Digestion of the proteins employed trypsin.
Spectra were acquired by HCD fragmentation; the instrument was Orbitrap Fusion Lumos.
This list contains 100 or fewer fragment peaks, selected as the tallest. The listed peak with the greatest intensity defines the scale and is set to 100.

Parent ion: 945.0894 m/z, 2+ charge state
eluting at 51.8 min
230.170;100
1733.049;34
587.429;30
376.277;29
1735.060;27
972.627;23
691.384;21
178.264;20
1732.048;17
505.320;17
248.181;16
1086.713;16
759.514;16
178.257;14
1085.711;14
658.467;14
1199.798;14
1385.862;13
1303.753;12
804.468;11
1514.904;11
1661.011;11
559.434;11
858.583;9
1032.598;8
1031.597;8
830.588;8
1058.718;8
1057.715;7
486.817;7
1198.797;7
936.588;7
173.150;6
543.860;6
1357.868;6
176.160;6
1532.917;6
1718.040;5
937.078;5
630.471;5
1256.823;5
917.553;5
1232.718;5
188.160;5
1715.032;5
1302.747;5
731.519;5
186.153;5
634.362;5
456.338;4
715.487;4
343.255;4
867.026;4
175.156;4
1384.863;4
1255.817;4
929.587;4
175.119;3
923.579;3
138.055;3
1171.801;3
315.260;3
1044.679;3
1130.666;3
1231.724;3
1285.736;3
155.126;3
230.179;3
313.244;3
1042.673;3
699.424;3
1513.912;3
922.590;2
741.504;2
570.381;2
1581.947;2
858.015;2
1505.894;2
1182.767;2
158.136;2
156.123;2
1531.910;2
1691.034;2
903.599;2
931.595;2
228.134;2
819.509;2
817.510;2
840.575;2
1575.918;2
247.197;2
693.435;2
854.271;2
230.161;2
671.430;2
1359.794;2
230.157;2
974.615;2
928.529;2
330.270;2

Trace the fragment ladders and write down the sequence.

Precursor neutral mass is 1888.164 Da (m/z 945.0894, charge state 2+).

y ladder, starting at 19.018 for water plus a proton, read from the C-terminus:
y1 376.277: +357.259 = K(+229.16)
y2 505.320: +129.043 = E
y3 634.362: +129.042 = E
y4 691.384: +57.022 = G
y5 804.468: +113.084 = L/I
y6 917.553: +113.085 = L/I
y7 1031.597: +114.044 = N
y8 1130.666: +99.069 = V
y9 1231.724: +101.058 = T
y10 1302.747: +71.023 = A
Interval from the last y ion to the full peptide (MH+): 586.42 = K(+229.16) with the terminal +229.16

From a start of one proton (1.007), the b ions read from the N-terminal end:
b1 587.429: +586.422 = K(+229.16) with the terminal +229.16
b2 658.467: +71.038 = A
b3 759.514: +101.047 = T
b4 858.583: +99.069 = V
b5 972.627: +114.044 = N
b6 1085.711: +113.084 = L/I
b7 1198.797: +113.086 = L/I
b8 1255.817: +57.020 = G
b9 1384.863: +129.046 = E
b10 1513.912: +129.049 = E
Taking water and the last b ion from MH+ leaves 357.25 = K(+229.16)

Spectrum assigned to [+229.1629]-K[+229.1629]ATVNLLGEEK[+229.1629] (calc. 1888.160 Da). Telling L from I takes more than these masses.

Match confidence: near certain, 99%
Labelled peaks:
m/z 230.170: tag ion
m/z 376.277: y(1)
m/z 486.817: b(5)^2
m/z 505.320: y(2)
m/z 559.434: a(1)
m/z 587.429: b(1)
m/z 630.471: a(2)
m/z 634.362: y(3)
m/z 658.467: b(2)
m/z 691.384: y(4)
m/z 731.519: a(3)
m/z 741.504: b(3)-18
m/z 759.514: b(3)
m/z 804.468: y(5)
m/z 830.588: a(4)
m/z 840.575: b(4)-18
m/z 858.583: b(4)
m/z 917.553: y(6)
m/z 972.627: b(5)
m/z 1031.597: y(7)
m/z 1032.598: y(7)+i
m/z 1057.715: a(6)
m/z 1058.718: a(6)+i
m/z 1085.711: b(6)
m/z 1086.713: b(6)+i
m/z 1130.666: y(8)
m/z 1198.797: b(7)
m/z 1231.724: y(9)
m/z 1255.817: b(8)
m/z 1256.823: b(8)+i
m/z 1302.747: y(10)
m/z 1384.863: b(9)
m/z 1513.912: b(10)